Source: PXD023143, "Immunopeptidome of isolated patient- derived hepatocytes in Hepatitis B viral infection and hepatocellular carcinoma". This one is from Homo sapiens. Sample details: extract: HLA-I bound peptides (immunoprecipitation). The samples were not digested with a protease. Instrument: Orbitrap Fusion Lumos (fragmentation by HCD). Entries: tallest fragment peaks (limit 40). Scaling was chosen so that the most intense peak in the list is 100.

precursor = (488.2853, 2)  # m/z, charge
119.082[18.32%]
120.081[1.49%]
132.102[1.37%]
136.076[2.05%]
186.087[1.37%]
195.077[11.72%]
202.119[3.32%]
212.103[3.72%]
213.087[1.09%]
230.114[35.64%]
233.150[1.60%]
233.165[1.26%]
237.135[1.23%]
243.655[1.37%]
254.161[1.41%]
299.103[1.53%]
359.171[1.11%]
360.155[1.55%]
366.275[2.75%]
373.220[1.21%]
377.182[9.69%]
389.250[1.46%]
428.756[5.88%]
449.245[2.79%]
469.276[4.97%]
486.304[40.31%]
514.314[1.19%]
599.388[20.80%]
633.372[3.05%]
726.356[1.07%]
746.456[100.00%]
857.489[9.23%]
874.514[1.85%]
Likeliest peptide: TQFLPRTI, 99%
Chemical formula: C45H74N12O12 | Theoretical neutral mass: 974.5549 Da | Error: +1.2 ppm | Intensity explained: 84% | Cleavages seen: 7 of 7 | Protein's organism: Homo sapiens | Precursor neutral mass: 974.556 Da
Peak identities: 132.102 = y1, 233.150 = y2, 389.250 = y3, 486.304 = y4, 243.655 = y4++, 599.388 = y5, 746.456 = y6, 874.514 = y7, 230.114 = b2, 377.182 = b3, 469.276 = y4-NH3, 857.489 = y7-NH3, 428.756 = y7-H2O++, 212.103 = b2-H2O, 213.087 = b2-NH3, 359.171 = b3-H2O, 360.155 = b3-NH3, 202.119 = a2, 254.161 = int(PR), 514.314 = int(FLPR), 120.081 = Imm-F